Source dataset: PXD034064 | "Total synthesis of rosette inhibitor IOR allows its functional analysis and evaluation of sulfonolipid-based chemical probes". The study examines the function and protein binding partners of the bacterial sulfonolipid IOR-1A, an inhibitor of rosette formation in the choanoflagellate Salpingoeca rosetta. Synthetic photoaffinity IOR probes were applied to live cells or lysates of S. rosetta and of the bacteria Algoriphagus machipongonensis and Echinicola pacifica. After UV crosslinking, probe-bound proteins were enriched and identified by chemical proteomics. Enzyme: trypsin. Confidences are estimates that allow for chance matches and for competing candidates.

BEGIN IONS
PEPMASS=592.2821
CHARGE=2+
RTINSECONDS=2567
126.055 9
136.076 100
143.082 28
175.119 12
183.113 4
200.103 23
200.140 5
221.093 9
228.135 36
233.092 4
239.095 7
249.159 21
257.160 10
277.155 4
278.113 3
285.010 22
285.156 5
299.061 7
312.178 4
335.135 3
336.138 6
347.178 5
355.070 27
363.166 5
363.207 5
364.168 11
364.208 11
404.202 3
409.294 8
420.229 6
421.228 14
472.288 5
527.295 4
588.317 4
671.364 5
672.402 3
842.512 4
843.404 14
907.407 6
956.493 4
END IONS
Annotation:
m/z 175.119: y1+ +R
m/z 312.178: y2+ +H
m/z 907.407: y7+
m/z 277.155: b2+ +YL
m/z 671.364: y5-CH4SO+
m/z 956.493: y8-CH4SO+
m/z 249.159: a2+
m/z 136.076: immonium Y
ID: YLGDM(+15.99)LYHR (very high)
Modified residues: oxidation on M5
Formula: C53H78N14O15S
Error: +0.4 ppm
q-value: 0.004
Order not shown by the fragments: Y1-L2, G3-Y7